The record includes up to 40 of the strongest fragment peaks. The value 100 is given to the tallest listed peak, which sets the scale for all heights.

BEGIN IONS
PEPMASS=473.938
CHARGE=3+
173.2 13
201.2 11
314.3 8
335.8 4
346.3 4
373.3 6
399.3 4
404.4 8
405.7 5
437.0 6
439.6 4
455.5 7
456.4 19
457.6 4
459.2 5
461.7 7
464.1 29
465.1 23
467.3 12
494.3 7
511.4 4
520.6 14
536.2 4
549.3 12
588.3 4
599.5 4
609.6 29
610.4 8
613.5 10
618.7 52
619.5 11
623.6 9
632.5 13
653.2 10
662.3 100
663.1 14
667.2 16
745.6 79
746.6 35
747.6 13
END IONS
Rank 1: PSFRPLVELYAK
Confidence: low
Next best: none
Precursor neutral mass: 1418.792 Da
Marked peaks:
201.2,y2-NH3
399.3,b7^2
464.1,b8^2
494.3,y4
511.4,b9-H2O^2
520.6,b9^2
618.7,y10^2
662.3,y11^2

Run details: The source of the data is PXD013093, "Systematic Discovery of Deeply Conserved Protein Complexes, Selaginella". The sample under study is from Selaginella moellendorffii. Sample conditions: run type: fraction series; material: green tissue; extract: native protein extract, size exclusion chromatography; fraction: SEC fraction 30. Protease: trypsin. Acquired on Orbitrap Fusion Lumos. Fragment tolerance: 0.5 m/z.